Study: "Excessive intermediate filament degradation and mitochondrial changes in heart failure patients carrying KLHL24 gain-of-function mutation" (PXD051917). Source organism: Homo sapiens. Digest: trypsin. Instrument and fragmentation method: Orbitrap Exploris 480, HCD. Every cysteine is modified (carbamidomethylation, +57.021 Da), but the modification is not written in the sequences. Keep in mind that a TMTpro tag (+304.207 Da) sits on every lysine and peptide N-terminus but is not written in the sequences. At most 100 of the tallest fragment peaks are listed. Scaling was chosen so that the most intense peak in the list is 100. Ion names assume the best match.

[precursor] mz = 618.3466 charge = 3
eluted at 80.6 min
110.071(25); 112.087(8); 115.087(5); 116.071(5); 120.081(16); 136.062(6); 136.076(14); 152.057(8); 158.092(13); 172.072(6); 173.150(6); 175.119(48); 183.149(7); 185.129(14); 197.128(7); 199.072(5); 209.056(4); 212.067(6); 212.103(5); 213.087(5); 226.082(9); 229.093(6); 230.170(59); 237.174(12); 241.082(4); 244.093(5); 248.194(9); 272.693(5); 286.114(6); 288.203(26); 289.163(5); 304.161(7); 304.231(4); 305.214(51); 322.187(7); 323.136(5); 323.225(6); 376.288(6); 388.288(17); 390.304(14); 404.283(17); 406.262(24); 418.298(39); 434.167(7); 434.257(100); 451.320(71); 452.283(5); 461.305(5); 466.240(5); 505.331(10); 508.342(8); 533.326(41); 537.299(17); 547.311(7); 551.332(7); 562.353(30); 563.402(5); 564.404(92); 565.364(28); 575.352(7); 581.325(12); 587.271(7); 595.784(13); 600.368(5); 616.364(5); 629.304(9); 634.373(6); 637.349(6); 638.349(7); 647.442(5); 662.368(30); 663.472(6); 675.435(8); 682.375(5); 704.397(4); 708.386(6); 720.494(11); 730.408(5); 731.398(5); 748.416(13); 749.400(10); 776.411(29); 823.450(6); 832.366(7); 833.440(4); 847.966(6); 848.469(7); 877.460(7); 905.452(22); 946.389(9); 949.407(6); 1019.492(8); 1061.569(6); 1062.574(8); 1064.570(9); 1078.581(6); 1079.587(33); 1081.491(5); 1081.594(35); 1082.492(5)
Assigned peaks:
internal NNG: 286.114
whole tag: 305.214
a1: 390.304
b1: 418.298
y1: 451.320
a2: 505.331
b2: 533.326
y2: 564.404
a3: 634.373
b3: 662.368
y3: 663.472
y4: 720.494
a4: 748.416
b4: 776.411
a5: 877.460
b5: 905.452
b6: 1019.492
Candidates, best first:
* IDENENNGVLK | 99%
PTMs: only the fixed ones; Molecular formula: C67[13C]14H135N17[15N]4O27; Calculated monoisotopic mass: 1852.0187 Da; Mass error: -0.4 ppm; Bonds covered: 10 of 10; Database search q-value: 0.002; Protein match: DDB1- and CUL4-associated factor 8 (DCAF8, Q5TAQ9); Position in protein: 364-374; Protein's organism: Homo sapiens